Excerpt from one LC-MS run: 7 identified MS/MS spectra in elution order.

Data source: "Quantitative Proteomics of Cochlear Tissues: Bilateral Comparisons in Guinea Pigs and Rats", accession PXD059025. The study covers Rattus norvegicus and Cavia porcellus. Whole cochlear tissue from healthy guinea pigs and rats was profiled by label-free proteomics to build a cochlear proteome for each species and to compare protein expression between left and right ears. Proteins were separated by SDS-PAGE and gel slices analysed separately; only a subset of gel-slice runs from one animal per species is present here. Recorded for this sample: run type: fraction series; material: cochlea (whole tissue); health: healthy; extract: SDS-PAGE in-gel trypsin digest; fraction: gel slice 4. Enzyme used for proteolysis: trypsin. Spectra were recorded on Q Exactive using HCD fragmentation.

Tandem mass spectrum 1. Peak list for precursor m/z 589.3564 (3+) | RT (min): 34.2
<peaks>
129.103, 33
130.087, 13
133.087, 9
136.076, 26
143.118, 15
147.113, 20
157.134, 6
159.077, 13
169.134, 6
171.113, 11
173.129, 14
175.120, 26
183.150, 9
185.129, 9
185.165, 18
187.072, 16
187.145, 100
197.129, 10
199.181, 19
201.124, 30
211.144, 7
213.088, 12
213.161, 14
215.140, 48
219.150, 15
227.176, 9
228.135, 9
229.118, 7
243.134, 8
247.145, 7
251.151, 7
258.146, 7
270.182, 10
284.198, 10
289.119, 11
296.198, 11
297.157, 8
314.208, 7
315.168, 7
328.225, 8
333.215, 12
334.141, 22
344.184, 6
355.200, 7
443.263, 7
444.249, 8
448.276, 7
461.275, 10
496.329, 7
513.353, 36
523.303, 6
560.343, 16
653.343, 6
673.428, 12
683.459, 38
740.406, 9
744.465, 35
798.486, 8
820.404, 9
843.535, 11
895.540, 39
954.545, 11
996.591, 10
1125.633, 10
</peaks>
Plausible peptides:
* TIIVTIETPDGIPIKR [almost certain]
Annotated peaks:
y1 +R	175.120
y4 +PIK	513.353
y6 +GI	683.459
y7 +D	798.486
y8 +P	895.540
y8++	448.276
y9 +T	996.591
y10 +E	1125.633
b2 +TI	215.140
b3 +I	328.225
y4-NH3	496.329
b2-H2O	197.129
a2	187.145
int IVT-H2O	296.198
int IVT	314.208
int TIE	344.184
Likely also present: DAFVAIVQSVK (2+, m/z 588.84): y1 147.113, b2 187.072, y3 333.215, b3 334.141, y4 461.275, y5 560.343, y6 673.428, y7 744.465, y8 843.535

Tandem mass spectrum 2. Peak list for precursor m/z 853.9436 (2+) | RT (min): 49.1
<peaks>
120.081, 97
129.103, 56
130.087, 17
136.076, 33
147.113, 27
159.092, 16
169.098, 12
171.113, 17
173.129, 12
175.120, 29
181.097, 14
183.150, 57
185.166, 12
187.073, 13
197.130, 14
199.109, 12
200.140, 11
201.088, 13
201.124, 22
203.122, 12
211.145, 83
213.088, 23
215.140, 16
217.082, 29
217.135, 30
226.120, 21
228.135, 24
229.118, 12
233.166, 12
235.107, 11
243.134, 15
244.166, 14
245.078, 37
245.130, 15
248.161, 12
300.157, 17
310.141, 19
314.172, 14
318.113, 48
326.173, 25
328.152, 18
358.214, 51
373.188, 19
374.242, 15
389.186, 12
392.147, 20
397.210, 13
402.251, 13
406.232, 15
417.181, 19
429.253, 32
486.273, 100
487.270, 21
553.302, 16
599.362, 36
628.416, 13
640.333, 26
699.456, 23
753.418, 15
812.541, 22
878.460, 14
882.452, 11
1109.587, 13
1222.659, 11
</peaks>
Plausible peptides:
* ADMVIEAVFEDLNIK [highly likely]
Annotated peaks:
y1 +K	147.113
y3 +NI	374.242
y7	878.460
b2 +AD	187.073
b3 +M	318.113
b4 +V	417.181
y1-H2O	129.103
y1-NH3	130.087
a4	389.186
F immonium	120.081

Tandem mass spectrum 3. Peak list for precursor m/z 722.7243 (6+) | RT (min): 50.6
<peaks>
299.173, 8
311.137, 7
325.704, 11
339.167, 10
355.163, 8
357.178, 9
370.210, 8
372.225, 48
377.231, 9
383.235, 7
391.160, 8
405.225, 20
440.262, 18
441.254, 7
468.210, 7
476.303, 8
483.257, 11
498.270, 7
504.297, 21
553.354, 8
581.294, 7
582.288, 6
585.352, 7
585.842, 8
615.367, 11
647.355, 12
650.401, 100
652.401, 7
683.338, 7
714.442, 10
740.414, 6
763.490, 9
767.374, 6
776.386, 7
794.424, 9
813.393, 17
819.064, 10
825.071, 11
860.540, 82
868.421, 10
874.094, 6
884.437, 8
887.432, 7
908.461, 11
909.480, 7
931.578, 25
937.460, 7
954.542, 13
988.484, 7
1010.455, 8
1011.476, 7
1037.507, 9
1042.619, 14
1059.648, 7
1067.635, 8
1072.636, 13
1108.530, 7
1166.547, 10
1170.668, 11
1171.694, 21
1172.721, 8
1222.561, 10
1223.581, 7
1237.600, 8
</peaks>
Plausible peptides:
* EKDLNTFSATDLKDLSSHQVNEFLAQVLQQAPLPLGHVK [highly likely]
Annotated peaks:
y3 +HVK	383.235
y4 +G	440.262
y5 +L	553.354
y6 +P	650.401
y6++	325.704
y7 +L	763.490
y8 +P	860.540
y9 +A	931.578
y10 +Q	1059.648
b11	1222.561
b22+++	825.071
b23+++ +F	874.094
y10-NH3	1042.619
y11-NH3	1170.668
y11-NH3++	585.842
b3-H2O	355.163
b5-H2O	582.288
b6-H2O	683.338
b9-H2O	988.484
int AQV	299.173
int LQQ	370.210
int NEF	391.160
int PLGH	405.225
int PLGHV	504.297
int PLPLGH	615.367
Likely also present: ELNELVDAIEENFFQPQK (3+, m/z 721.70): b3 357.178, y3 372.225, y5 647.355, y6 794.424, b8 884.437, y8 1037.507, y9 1166.547

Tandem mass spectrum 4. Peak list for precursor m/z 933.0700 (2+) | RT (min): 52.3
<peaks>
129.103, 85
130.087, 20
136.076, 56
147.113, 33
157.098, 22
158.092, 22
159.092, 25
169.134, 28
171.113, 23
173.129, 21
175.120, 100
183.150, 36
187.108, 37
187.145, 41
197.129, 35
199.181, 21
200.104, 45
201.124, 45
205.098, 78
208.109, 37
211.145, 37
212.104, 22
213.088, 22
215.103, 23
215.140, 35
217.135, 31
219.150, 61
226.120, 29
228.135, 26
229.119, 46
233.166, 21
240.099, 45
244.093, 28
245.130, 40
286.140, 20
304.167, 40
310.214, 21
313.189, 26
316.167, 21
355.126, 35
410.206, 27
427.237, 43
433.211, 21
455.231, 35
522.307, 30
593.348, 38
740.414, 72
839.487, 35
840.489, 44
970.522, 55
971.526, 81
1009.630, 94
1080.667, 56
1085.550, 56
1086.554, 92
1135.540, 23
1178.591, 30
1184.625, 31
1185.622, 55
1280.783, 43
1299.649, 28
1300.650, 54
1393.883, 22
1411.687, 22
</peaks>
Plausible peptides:
* QPFVLSLAPFAPVILPR [highly likely]
Annotated peaks:
y1 +R	175.120
y9	1009.630
y10 +A	1080.667
y12 +SL	1280.783
y13 +L	1393.883
b2 +QP	226.120
y1-NH3	158.092
b2-H2O	208.109
b4-NH3	455.231
b8-NH3	839.487

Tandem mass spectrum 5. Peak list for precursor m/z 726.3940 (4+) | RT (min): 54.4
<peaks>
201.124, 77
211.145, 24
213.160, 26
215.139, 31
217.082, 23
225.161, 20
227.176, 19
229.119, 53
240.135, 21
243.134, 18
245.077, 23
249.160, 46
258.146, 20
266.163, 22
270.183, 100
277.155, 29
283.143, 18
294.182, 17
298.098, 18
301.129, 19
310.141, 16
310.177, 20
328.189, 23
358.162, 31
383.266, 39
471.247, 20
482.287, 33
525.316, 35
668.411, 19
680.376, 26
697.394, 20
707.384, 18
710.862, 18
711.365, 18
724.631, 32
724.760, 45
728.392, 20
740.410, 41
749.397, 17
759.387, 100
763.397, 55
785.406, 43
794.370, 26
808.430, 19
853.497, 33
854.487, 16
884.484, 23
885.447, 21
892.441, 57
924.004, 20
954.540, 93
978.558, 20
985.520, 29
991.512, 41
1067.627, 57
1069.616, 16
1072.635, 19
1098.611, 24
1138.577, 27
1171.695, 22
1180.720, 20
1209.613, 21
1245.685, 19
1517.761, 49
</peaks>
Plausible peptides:
* AHQNTLEVYPPFLFFLTVGGVYHPR [highly likely]
Annotated peaks:
y6	728.392
y7 +G	785.406
y8 +V	884.484
y9 +T	985.520
y10 +L	1098.611
y11 +F	1245.685
y16++	924.004
b7	794.370
y6-NH3	711.365
Likely also present: GLVLITLSQHLQK (2+, m/z 725.45): b3 270.183, b4 383.266, y4 525.316, y6 740.410, y7 853.497, y8 954.540, y9 1067.627

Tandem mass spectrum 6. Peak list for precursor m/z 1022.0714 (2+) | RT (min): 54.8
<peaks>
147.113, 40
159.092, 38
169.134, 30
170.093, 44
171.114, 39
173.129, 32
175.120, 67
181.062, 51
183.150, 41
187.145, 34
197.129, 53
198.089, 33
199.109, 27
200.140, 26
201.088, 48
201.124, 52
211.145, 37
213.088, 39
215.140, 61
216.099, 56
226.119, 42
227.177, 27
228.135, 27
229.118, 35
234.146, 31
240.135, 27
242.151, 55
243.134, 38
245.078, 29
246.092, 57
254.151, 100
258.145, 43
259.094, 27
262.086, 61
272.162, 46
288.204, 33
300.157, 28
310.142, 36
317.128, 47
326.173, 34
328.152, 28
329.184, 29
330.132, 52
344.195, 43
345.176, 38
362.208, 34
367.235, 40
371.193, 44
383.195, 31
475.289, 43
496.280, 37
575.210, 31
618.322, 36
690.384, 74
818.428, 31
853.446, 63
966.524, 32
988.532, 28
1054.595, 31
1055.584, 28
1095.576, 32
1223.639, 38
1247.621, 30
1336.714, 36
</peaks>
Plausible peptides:
* GLTLIELWEGLTVDDIQK [highly likely]
Annotated peaks:
y1 +K	147.113
y7	818.428
y9 +GL	988.532
b2 +GL	171.114
b3 +T	272.162
b9	1055.584
y2-NH3	258.145
b3-H2O	254.151
b4-H2O	367.235
W immonium	159.092
Likely also present: NM(ox)AEEIIQEIYSQIQSK (2+, m/z 1020.51): y2 234.146, b2 262.086, y3 362.208, y4 475.289, y6 690.384, y7 853.446, y8 966.524, y9 1095.576, y10 1223.639, y11 1336.714

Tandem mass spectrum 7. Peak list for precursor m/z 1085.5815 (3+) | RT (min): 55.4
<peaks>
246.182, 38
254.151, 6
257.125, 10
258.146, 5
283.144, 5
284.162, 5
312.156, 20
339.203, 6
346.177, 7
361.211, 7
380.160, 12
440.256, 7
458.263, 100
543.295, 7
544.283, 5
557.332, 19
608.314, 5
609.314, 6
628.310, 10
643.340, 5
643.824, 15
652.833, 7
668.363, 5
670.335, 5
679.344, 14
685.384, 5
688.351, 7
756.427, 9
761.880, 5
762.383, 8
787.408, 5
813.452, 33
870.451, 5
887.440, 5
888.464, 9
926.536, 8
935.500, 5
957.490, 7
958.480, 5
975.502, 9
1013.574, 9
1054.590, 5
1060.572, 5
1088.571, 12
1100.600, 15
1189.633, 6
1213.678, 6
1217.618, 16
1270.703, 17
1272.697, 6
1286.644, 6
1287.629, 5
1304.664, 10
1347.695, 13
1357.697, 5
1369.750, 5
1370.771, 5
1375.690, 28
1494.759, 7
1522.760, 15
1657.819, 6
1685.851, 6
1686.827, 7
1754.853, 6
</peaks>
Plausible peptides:
* ASLDRPFTSLESAFYSIVGLSSLGAQVPDVK [almost certain]
Annotated peaks:
y2 +VK	246.182
y3 +D	361.211
y4 +P	458.263
y5 +V	557.332
y6 +Q	685.384
y7 +A	756.427
y8 +G	813.452
y9 +L	926.536
y10 +S	1013.574
y11 +S	1100.600
y12 +L	1213.678
y13 +G	1270.703
y14 +V	1369.750
b5	543.295
b7 +PF	787.408
b8 +T	888.464
b9 +S	975.502
b10 +L	1088.571
b11 +E	1217.618
b11++	609.314
b12 +S	1304.664
b12++	652.833
b13 +A	1375.690
b13++	688.351
b14 +F	1522.760
b14++	761.880
y4-H2O	440.256
y6-NH3	668.363
y26-H2O++	1347.695
b3-H2O	254.151
b6-NH3++	312.156
b8-H2O	870.451
b9-H2O	957.490
b9-NH3	958.480
b12-H2O	1286.644
b12-NH3	1287.629
b12-H2O++	643.824
b13-H2O	1357.697
b13-H2O++	679.344
b16-H2O	1754.853
a11	1189.633
a14	1494.759
int GAQ	257.125
int GLS	258.146
int PFT	346.177
b14++ iso1	762.383